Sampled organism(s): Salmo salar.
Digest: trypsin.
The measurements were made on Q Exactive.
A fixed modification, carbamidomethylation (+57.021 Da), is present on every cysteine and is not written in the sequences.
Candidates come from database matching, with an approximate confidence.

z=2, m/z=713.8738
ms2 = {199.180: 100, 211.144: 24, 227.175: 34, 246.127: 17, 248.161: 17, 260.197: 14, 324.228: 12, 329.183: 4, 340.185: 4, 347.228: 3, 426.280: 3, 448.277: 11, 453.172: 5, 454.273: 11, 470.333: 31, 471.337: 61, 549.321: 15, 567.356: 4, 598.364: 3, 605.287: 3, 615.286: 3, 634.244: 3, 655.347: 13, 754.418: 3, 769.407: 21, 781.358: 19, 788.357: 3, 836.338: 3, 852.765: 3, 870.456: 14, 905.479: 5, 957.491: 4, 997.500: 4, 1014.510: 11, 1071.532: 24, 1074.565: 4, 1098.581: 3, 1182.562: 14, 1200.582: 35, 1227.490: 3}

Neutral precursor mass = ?
1425.733 Da [(m/z − 1.00728) × 2].

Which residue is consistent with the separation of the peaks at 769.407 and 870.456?
The step is 101.049; threonine (T) has residue mass 101.048 and matches it.

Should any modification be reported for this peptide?
Negative.

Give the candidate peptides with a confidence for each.
LIEGGSTGYTTVTK
Confidence: 99%
Runners-up: none found

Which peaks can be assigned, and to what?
[(199.18, "a2"), (1200.58, "y12"), (227.18, "b2"), (1071.53, "y11"), (769.41, "y7"), (248.16, "y2"), (549.32, "y5"), (1182.56, "y12-H2O"), (870.46, "y8"), (448.28, "y4"), (1014.51, "y10"), (957.49, "y9"), (347.23, "y3")]

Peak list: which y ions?
y2, y3, y4, y5, y7, y8, y9, y10, y11 and y12.

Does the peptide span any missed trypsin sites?
No missed sites.

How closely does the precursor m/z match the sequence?
The computed m/z is 713.8748; the error is therefore -1.5 ppm.